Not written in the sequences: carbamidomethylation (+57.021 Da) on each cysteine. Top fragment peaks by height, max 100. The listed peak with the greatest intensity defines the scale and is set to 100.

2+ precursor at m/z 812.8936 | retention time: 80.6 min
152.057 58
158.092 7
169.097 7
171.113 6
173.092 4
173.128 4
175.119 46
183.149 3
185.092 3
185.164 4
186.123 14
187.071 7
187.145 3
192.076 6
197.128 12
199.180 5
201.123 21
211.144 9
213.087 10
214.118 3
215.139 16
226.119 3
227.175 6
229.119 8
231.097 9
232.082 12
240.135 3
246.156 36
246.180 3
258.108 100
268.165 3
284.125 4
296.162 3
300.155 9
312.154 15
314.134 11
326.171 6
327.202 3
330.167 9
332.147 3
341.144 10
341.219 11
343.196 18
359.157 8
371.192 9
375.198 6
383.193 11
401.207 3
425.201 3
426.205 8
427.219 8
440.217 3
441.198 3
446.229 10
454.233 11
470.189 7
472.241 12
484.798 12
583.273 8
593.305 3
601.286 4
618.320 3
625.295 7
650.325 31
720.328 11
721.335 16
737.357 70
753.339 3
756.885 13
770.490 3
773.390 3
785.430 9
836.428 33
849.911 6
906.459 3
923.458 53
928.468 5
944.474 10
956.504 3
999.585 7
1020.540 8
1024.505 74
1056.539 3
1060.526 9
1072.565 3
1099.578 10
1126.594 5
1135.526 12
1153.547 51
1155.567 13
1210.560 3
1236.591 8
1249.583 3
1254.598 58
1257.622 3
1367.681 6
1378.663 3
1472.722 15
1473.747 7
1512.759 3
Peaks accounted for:
ion	m/z
b(3)	258.11
y(10)	1024.51
y(7)	737.36
y(12)	1254.60
y(9)	923.46
y(11)	1153.55
y(1)	175.12
y(2)	246.16
y(8)	836.43
y(6)	650.33
internal-DL-CO	201.12
a(4)	343.20
internal-LT	215.14
internal-DLT-H2O	312.15
b(5)	472.24
internal-LT-H2O	197.13
y(7)-NH3	720.33
internal-TET-H2O	314.13
b(5)-H2O	454.23
internal-TE-H2O	213.09
internal-TE	231.10
internal-DLT	330.17
internal-ADL	300.16
b(4)	371.19
y(12)-H2O	1236.59
b(6)-H2O	583.27
internal-DL	229.12
y(1)-NH3	158.09
internal-AD	187.07
y(3)	375.20
y(13)	1367.68
b(6)	601.29
internal-TET	332.15
internal-LT-CO	187.15
y(5)	593.31
Possible identities:
  AADLTETSVSGFAEAR | 0.99
Modifications: none
Formula: C68H109N19O27
Theoretical neutral mass: 1623.7740 Da
Matched intensity: 63%
Cleavages seen: 12 of 15
Source protein: Serine protease (SPO2645, Q5LQ51)
Position in protein: 66-81
Organism: Ruegeria pomeroyi

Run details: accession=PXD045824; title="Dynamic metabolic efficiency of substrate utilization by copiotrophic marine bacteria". The study's record names Alteromonas macleodii and Ruegeria pomeroyi DSS-3. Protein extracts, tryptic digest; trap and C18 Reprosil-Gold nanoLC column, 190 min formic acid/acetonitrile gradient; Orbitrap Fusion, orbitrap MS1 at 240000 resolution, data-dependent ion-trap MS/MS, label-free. Sample conditions: strain: DSS-3; material: cells; medium: glucose + acetate. Digestion protease: trypsin. The measurements were made on Orbitrap Fusion.